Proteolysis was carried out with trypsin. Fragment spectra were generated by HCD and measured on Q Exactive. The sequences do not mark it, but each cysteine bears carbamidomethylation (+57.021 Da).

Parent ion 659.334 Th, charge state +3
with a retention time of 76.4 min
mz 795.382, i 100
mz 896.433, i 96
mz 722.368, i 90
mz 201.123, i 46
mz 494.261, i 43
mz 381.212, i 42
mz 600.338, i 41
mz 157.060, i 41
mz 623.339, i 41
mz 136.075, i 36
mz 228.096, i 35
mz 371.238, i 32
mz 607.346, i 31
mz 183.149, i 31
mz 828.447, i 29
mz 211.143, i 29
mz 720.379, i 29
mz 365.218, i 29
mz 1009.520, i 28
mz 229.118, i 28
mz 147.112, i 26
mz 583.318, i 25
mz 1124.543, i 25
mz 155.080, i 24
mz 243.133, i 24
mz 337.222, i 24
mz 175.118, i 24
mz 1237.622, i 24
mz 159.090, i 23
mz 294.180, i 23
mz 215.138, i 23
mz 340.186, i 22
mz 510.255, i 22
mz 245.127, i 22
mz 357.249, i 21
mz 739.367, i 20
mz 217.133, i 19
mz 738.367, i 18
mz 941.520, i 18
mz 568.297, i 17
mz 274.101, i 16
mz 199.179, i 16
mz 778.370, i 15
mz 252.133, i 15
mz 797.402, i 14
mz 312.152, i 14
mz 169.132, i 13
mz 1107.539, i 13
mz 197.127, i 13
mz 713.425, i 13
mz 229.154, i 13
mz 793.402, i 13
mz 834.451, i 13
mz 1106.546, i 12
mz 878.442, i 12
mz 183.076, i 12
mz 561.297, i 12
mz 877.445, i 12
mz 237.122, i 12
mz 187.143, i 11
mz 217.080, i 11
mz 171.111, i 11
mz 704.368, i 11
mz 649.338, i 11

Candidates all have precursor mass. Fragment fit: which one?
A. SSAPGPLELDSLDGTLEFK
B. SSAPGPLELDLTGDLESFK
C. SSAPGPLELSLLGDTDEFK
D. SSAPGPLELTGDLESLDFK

Answer: B, SSAPGPLELDLTGDLESFK. Tally of matched b and y ions: 6 for A, 12 for B, 5 for C and 6 for D.

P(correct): 0.99
Peak labels: 147.11 y1 | 157.06 b2-H2O | 228.10 b3-H2O | 252.13 int PGP | 274.10 int TGD | 294.18 y2 | 340.19 int PLE | 365.22 int PGPL | 381.21 y3 | 494.26 int PGPLE | 510.26 y4 | 568.30 int PLELD | 607.35 int PGPLEL | 623.34 y5 | 738.37 y6 | 739.37 b8 | 778.37 y7-NH3 | 795.38 y7 | 896.43 y8 | 1009.52 y9 | 1106.55 y10-H2O | 1124.54 y10 | 1237.62 y11